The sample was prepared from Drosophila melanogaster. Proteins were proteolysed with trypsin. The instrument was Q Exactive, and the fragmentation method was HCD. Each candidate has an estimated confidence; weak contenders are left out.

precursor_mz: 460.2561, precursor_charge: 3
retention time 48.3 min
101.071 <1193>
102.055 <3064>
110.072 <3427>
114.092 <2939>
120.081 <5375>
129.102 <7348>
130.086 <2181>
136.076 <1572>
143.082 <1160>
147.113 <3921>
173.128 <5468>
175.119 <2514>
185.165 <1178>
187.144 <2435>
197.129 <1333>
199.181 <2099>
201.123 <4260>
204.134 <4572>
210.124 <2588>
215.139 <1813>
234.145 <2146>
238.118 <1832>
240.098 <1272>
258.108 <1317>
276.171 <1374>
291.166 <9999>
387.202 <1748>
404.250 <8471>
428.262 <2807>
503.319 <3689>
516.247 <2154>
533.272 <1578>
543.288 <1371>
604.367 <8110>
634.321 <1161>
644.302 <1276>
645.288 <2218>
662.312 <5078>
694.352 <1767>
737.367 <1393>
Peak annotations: y1 +K at 147.113, y2 +G at 204.134, y3 +S at 291.166, y4 +L at 404.250, y5 +V at 503.319, y6 +T at 604.367, b2 +KF at 276.171, b4 +EQ at 533.272, b5 +E at 662.312, y1-H2O at 129.102, y1-NH3 at 130.086, b3-H2O at 387.202, b4-NH3 at 516.247, b5-H2O at 644.302, b5-NH3 at 645.288, a5 at 634.321, internal TV-CO at 173.128, internal IT-CO at 187.144, internal IT-H2O at 197.129, internal TV at 201.123, internal IT at 215.139, internal EQ-H2O at 240.098, internal EQ at 258.108, immonium Q at 101.071, immonium E at 102.055, immonium F at 120.081
Proposed peptides:
- KFEQEITVLSGK, probability 0.99
Modified residues: none; Molecular formula: C62H103N15O20; Calculated monoisotopic mass: 1377.7504 Da; Mass error: -2.8 ppm; Matched intensity: 76%; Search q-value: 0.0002; Protein match: Protein piwi (piwi, Q9VKM1); Order not shown by the fragments: K1-F2, E3-Q4